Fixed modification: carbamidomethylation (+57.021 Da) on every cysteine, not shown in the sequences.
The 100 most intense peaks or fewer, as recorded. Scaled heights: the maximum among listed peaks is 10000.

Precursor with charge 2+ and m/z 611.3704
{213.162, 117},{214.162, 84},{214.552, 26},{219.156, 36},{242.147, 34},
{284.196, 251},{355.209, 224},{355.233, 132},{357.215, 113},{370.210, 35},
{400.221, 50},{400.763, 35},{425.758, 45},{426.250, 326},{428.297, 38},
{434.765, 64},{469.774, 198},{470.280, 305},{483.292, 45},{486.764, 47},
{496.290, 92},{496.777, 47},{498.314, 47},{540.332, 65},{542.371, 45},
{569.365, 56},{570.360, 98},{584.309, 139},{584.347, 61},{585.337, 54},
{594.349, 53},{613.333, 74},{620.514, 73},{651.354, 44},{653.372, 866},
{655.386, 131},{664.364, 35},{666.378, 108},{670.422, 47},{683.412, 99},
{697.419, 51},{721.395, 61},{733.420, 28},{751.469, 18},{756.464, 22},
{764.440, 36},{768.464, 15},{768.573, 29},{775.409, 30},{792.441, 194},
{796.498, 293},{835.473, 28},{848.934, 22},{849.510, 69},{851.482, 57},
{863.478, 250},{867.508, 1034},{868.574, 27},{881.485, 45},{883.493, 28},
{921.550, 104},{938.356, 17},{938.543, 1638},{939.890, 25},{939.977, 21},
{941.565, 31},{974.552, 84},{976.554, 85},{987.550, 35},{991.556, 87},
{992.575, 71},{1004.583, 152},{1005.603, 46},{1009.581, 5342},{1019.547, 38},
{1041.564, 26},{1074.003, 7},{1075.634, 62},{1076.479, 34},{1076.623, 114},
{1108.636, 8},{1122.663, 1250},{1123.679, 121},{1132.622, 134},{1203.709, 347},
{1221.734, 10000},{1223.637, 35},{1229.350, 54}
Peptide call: VLAAK(hib)NIAHAK
Est. probability: 0.90
Not ruled out: nothing close
Monoisotopic mass: 1220.7241 Da; Mass error: +1.8 ppm; Share of listed intensity explained: 84%; Bond coverage: 10 of 10; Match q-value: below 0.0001; Source protein: Sodium/myo-inositol cotransporter (Slc5a3, Q9JKZ2); Protein's organism: Mus musculus; Stretches of unproven order: none
Ions assigned:
355.209,y3
426.250,y4
653.372,y6
867.508,y7
938.543,y8
469.774,y8(2+)
1009.581,y9
1122.663,y10
213.162,b2
284.196,b3
355.233,b4
569.365,b5
683.412,b6
796.498,b7
1004.583,b9
1075.634,b10
496.777,y9-17(2+)
666.378,b6-17
849.510,b8-18
425.758,b8-17(2+)
987.550,b9-17
1221.734,p
357.215,int. AAK(hib)
400.221,int. AK(hib)N

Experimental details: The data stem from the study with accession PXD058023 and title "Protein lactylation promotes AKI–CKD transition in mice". Species: Mus musculus. Sample details: material: kidney. Digestion was done with trypsin. Run on timsTOF Pro. The software merged each recognised isotope cluster into one peak at charge 1.